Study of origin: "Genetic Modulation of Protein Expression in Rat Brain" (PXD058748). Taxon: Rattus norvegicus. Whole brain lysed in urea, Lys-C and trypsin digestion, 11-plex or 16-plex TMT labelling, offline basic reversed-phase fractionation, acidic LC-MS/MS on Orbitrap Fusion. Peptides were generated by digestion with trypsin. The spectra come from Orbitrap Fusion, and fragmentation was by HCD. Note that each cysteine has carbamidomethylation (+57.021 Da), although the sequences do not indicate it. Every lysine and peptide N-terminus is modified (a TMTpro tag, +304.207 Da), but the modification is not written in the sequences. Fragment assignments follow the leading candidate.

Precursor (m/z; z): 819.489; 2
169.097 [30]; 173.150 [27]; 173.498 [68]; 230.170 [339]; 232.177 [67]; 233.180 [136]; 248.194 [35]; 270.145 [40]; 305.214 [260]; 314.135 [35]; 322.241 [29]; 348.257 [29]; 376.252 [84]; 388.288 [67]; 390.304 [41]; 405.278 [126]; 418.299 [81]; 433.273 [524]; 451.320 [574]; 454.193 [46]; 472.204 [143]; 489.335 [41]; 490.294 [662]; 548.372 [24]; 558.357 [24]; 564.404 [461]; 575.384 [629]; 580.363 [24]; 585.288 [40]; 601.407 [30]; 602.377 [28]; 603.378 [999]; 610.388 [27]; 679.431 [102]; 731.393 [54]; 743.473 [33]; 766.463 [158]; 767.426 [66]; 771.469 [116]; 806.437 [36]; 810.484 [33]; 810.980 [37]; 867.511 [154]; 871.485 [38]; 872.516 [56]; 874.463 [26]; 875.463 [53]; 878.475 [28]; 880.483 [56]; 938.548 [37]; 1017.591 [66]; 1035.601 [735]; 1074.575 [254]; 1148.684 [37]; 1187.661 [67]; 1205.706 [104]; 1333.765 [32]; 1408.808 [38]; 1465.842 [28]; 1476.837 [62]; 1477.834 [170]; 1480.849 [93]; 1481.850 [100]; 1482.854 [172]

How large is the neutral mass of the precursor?
The neutral mass is 1636.963 Da, from (m/z − 1.00728) × 2.

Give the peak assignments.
[(169.097, "int PA"), (270.145, "int PAT"), (305.214, "cleaved tag"), (405.278, "a1+"), (433.273, "b1+"), (451.320, "y1+"), (472.204, "int PATSD"), (490.294, "b2+"), (564.404, "y2+"), (575.384, "a3+"), (585.288, "int PATSDI"), (603.378, "b3+"), (679.431, "y3+"), (743.473, "a5+"), (766.463, "y4+"), (771.469, "b5+"), (810.484, "prec-H2O++"), (810.980, "prec-NH3++"), (867.511, "y5+"), (872.516, "b6+"), (938.548, "y6+"), (1017.591, "y7-H2O+"), (1035.601, "y7+"), (1074.575, "b8+"), (1148.684, "y8+"), (1187.661, "b9+"), (1205.706, "y9+")]

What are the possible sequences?
QGLPATSDIK
Confidence in the match: 0.99

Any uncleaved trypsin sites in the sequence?
Missed sites: 0.

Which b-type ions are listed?
b1, b2, b3, b5, b6, b8 and b9.

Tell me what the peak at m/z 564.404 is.
At m/z 564.404 the ion is y2+, which denotes the last 2 residues (IK), charge 1+.

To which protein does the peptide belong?
Phospholipid-transporting ATPase (Atp8a1, A6JDA0), residues 198 to 207.